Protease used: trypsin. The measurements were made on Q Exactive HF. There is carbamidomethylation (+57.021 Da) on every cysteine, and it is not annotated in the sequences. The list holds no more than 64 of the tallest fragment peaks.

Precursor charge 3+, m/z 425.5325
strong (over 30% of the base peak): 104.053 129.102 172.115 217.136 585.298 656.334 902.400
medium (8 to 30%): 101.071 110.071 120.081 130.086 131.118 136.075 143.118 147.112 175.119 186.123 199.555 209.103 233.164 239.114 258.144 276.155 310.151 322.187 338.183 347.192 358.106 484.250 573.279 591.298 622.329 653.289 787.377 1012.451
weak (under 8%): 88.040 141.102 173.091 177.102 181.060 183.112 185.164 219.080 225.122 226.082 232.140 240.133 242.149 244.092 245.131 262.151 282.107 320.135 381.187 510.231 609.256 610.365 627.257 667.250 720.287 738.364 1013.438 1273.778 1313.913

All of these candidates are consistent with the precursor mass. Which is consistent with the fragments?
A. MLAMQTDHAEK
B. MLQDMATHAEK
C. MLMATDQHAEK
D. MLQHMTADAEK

Which one? B, MLQDMATHAEK. Count the b and y ions that match: 5 for A, 9 for B, 5 for C and 5 for D.

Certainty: 99%
Assigned peaks:
ion	m/z
a2	217.136
Imm-M	104.053
y8	902.400
y5	585.298
y1-H2O	129.102
y6	656.334
y1	147.112
Imm-H	110.071
y4	484.250
y3	347.192
y7	787.377
y9-H2O	1012.451
Imm-Q	101.071
y1-NH3	130.086
internal-ATH	310.151
internal-HA	209.103
y2-H2O	258.144
y2	276.155
internal-TH	239.114
b2	245.131
internal-LQ	242.149
internal-QD	244.092
internal-ATHA	381.187
Imm-D	88.040
y9-NH3	1013.438
internal-AT	173.091